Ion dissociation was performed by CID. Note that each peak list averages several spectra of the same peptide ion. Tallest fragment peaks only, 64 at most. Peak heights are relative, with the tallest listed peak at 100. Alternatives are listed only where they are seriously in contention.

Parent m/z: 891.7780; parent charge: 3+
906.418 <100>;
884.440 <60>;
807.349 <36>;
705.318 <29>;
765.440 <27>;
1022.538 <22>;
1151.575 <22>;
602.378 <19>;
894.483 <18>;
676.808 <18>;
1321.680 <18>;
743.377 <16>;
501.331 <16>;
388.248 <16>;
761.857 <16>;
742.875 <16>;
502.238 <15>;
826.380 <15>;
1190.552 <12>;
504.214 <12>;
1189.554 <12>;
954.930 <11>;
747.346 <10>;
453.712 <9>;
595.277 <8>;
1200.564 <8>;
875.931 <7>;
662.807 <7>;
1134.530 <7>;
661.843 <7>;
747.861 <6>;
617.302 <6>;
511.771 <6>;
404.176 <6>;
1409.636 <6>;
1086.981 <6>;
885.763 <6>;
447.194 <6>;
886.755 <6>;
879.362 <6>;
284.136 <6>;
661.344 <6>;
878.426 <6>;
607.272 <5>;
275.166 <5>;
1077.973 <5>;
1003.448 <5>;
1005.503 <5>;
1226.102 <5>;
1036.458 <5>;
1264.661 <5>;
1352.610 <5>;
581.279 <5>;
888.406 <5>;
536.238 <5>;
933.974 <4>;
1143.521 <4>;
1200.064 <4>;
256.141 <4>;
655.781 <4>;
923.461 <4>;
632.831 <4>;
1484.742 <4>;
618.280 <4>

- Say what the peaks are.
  {"256.141": "int. PW-CO", "275.166": "y2", "284.136": "int. PW", "388.248": "y3", "404.176": "b8++", "447.194": "int. PWY", "453.712": "b9++", "501.331": "y4", "502.238": "b10++", "504.214": "int. PWYG", "511.771": "y8++", "536.238": "b5", "595.277": "b11++", "602.378": "y5", "607.272": "b6", "617.302": "int. PWYGI", "632.831": "y10++", "661.344": "y11++", "661.843": "y11++ M+1", "676.808": "b12++", "705.318": "b13++", "742.875": "y12++", "743.377": "y12++ M+1", "761.857": "b14++", "765.440": "y6", "807.349": "b8", "826.380": "b15++", "875.931": "y14-NH3++", "878.426": "a9", "884.440": "y14++", "885.763": "precursor-H2O+++", "888.406": "b9-H2O", "894.483": "y7", "906.418": "b9", "933.974": "y15++", "954.930": "b17++", "1005.503": "y8-NH3", "1022.538": "y8", "1036.458": "b18++", "1077.973": "b19-H2O++", "1086.981": "b19++", "1143.521": "b20++", "1151.575": "y9", "1189.554": "b11", "1190.552": "b11 M+1", "1200.064": "b21++", "1200.564": "b21++ M+1", "1264.661": "y10", "1321.680": "y11", "1352.610": "b12", "1409.636": "b13", "1484.742": "y12"}

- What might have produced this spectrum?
  SHPDVAAEVPWYGIEQEYTLLQK [0.99]

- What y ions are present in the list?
  y2, y3, y4, y5, y6, y7, y8, y9, y10, y11, y12, y14 and y15.